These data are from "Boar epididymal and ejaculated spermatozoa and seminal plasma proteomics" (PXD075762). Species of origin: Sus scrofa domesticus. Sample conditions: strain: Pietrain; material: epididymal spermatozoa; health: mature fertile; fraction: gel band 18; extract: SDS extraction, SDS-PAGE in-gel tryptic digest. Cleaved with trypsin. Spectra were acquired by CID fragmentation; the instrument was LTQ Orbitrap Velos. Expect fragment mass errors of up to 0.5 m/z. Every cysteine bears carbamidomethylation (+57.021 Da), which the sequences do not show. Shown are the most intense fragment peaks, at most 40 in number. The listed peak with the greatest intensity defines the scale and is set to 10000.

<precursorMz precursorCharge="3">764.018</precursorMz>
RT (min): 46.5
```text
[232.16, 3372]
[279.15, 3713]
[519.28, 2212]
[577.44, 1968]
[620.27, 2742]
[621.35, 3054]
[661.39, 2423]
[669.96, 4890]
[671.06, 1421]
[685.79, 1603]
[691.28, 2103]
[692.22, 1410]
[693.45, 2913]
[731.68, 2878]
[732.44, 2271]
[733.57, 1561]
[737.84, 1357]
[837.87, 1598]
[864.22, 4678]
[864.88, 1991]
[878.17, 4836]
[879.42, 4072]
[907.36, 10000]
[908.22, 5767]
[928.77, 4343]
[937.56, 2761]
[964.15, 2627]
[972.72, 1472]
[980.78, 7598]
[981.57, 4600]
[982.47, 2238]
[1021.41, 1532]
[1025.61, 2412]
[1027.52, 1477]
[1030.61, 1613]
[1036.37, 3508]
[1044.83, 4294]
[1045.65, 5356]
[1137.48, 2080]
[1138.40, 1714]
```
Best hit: TTQFSCNLGQKFEETTADGR 0.99
PTMs: only the fixed ones; Molecular formula: C95H148N28O36S; Theoretical neutral mass: 2289.0332 Da; Share of listed intensity explained: 37%; Bonds covered: 10 of 19; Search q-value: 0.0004; Measured neutral mass: 2289.032 Da; Order taken from the database: S5-L8, G9-Q10, F12-E14, T16-A17, G19-R20
Interpreted peaks: 232.16 (y2), 519.28 (y5), 620.27 (y6), 1025.61 (y9), 577.44 (y10++), 669.96 (y12++), 907.36 (y16++), 980.78 (y17++), 1044.83 (y18++), 1137.48 (b10), 972.72 (b17++), 1021.41 (b18-NH3++ or b18-H2O++), 1138.40 (b10 iso1)